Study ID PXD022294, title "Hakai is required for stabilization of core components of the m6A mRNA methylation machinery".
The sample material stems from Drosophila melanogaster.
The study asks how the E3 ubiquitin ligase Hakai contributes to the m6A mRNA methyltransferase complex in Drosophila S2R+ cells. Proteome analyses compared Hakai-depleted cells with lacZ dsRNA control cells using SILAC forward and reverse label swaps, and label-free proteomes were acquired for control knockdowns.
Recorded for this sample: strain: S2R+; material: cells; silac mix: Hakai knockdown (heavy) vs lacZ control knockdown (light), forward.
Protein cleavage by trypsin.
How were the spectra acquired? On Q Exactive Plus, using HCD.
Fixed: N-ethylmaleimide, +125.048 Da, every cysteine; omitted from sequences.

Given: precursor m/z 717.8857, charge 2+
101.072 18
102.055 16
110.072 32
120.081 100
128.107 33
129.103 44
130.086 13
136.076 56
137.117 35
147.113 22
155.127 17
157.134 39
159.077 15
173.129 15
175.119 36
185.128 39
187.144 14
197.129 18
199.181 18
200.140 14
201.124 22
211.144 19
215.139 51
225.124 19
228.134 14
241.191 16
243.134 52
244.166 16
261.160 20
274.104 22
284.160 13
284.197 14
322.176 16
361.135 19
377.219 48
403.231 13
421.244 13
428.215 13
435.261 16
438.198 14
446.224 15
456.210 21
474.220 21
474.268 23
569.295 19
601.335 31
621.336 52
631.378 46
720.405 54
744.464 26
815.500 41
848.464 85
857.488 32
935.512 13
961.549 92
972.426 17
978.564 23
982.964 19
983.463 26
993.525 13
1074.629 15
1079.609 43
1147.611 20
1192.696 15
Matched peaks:
- 175.12: y_1 +R
- 403.23: y_3 +LD
- 474.27: y_4 +A
- 621.34: y_5 +F
- 720.41: y_6 +V
- 848.46: y_7 +Q
- 961.55: y_8 +L
- 1074.63: y_9 +L
- 159.08: b_2 +TG
- 274.10: b_3 +D
- 361.14: b_4 +S
- 474.22: b_5 +L
- 456.21: b_5-H2O
- 569.30: b_6-H2O
- 446.22: a_5
- 101.07: Q immonium
- 120.08: F immonium
Proposed peptide: TGDSLLQVFALDR
Confidence: high
Mods: none
Intensity explained: 35%
Bonds covered: 10 of 12
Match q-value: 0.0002
Observed mass: 1433.757 Da
Stretches of unproven order: T1-G2, L11-D12